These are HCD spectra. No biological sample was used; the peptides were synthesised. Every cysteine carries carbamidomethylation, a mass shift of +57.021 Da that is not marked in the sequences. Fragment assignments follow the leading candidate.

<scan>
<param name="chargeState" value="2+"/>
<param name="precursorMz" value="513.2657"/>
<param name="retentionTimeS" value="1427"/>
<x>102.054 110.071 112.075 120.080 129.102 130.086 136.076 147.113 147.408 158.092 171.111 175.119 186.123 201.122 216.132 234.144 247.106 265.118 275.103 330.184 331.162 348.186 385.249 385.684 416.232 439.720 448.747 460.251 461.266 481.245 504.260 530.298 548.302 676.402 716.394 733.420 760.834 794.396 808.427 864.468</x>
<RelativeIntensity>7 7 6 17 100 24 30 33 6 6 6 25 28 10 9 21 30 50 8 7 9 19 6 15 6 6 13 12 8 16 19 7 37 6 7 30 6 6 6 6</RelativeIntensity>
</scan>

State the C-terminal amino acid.
Lysine [K].

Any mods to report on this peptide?
The answer is no.

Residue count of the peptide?
Peptide length = 9 residues.

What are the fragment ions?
{"a1": 102.054, "y1-H2O": 129.102, "y1-NH3": 130.086, "immonium Y": 136.076, "y1": 147.113, "internal-GK": 186.123, "internal-SL": 201.122, "y2-H2O": 216.132, "y2": 234.144, "a2": 265.118, "b2-H2O": 275.103, "y6-NH3++": 330.184, "y3-NH3": 331.162, "y3": 348.186, "y8++": 448.747, "y4": 461.266, "precursor-H2O++": 504.260, "y5-H2O": 530.298, "y5": 548.302, "y6": 676.402, "y7-NH3": 716.394, "y7": 733.420}

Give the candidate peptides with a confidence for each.
1) EYGKSLNSK, probability 0.99

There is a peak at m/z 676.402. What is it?
m/z 676.402 is y6: the last 6 residues (KSLNSK), charge 1+.

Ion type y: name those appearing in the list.
y1, y2, y3, y4, y5, y6, y7 and y8.

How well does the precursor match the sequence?
That is an error of -2.0 ppm, since the calculated m/z is 513.2667.